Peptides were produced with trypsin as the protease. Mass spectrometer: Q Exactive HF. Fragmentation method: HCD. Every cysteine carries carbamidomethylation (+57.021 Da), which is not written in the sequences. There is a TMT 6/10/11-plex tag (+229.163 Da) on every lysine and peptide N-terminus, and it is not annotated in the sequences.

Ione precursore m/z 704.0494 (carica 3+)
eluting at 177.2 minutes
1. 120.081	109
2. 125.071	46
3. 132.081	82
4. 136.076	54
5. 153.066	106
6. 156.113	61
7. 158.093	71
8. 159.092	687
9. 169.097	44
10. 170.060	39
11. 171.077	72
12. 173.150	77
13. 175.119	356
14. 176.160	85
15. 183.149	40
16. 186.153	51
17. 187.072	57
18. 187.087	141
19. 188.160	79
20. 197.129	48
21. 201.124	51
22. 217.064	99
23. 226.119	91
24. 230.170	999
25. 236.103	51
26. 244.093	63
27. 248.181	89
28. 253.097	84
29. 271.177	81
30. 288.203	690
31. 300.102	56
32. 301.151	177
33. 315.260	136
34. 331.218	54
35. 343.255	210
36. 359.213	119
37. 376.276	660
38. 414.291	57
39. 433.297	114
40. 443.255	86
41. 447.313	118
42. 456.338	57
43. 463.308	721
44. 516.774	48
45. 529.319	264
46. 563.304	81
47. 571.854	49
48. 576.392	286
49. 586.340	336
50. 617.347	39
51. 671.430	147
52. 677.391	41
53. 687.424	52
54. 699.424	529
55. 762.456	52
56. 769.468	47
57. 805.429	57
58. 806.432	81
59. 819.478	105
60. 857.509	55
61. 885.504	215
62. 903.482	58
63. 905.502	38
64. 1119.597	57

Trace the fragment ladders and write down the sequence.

The precursor is at m/z 704.0494, its charge is 3+, and its neutral mass is 2109.126 Da.

The y ions, taken from the C-terminus, build up from water plus a proton (19.018):
y1 376.276: +357.258 = K(+229.16)
y2 463.308: +87.032 = S
y3 576.392: +113.084 = L/I
y? 762.456: +186.064 = possibly W, or A + D, or E + G (order not shown)
y? 819.478: +57.022 = G
What is left from the last y ion to MH+: 1290.66 = a gap that this step does not resolve

We read the b series from the N-terminus, starting from a proton (1.007):
b1 343.255: +342.248 = L/I with the terminal +229.16
b2 414.291: +71.036 = A
b3 529.319: +115.028 = D
b4 586.340: +57.021 = G
b5 699.424: +113.084 = L/I
b6 885.504: +186.080 = W

From b 885.504, y 819.478 and the neutral mass: 406.16 = a gap that this step does not resolve

These singly charged ions give only part of the sequence: LADGLW[gap 406.16]G[gap 186.064]LSK. Mass does not tell L from I, so L stands for either.

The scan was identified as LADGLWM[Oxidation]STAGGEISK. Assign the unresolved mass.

406.16: M[Oxidation]STA, 406.152 by calculation
186.064: GE, 186.064 by calculation
The peptide's calculated mass is 2109.118 Da.

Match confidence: near certain, 99%
Ion assignments: y1 +K (376.276); y2 +S (463.308); y3 +I (576.392); y5 +GE (762.456); y6 +G (819.478); b1 +L (343.255); b2 +A (414.291); b3 +D (529.319); b4 +G (586.340); b5 +L (699.424); b6 +W (885.504); y4-H2O (687.424); a1 (315.260); a5 (671.430); a6 (857.509); internal AD (187.072); internal IS (201.124); internal ADG (244.093); immonium W (159.092); cleaved tag (230.170)